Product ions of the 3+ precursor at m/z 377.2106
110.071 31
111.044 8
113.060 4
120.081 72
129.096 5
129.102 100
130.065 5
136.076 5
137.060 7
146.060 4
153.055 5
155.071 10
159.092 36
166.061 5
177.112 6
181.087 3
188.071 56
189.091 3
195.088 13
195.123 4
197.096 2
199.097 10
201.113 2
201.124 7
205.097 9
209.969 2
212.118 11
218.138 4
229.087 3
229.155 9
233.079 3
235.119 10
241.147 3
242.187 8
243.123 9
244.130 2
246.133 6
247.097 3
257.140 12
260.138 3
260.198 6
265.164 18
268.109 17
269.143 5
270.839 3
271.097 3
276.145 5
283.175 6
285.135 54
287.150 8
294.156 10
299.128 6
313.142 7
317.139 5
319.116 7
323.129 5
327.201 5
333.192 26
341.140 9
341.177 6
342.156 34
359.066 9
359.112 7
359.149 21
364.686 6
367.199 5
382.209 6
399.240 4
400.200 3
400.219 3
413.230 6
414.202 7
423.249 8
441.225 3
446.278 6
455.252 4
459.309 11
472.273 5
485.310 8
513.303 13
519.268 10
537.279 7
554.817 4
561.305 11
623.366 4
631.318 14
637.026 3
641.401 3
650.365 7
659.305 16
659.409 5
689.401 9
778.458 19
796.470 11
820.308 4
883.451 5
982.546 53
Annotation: 110.071 = imm(H), 120.081 = imm(F), 159.092 = imm(W), 205.097 = y1, 257.140 = a2, 285.135 = b2, 294.156 = int HGV, 333.192 = y2, 342.156 = b3, 400.219 = int GVKD, 413.230 = a4, 423.249 = y7++, 441.225 = b4, 446.278 = y3, 485.310 = int KDIK, 561.305 = y4, 689.401 = y5, 982.546 = y8
Rank 1: FHGVKDIKW
Confidence in the match: 99%
Not ruled out: none close
Mods: none
Calculated mass: 1128.6080 Da
Error: +1.7 ppm
Explained intensity: 37%
Backbone bonds with an ion: 8 of 8
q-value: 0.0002
From protein: Cilia- and flagella-associated protein 298 (CFAP298, P57076)
Species: Homo sapiens
Neutral mass: 1128.610 Da
Order taken from the database: none

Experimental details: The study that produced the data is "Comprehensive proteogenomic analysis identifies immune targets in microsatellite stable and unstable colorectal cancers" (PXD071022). Organism of origin: Homo sapiens. Conditions of this sample: material: primary tumor tissue (colon); clinical group: colorectal adenocarcinoma; extract: HLA class I peptides (W6/32 immunoprecipitation). No digest: the peptides were measured without adding a protease. For these measurements the instrument was Orbitrap Ascend.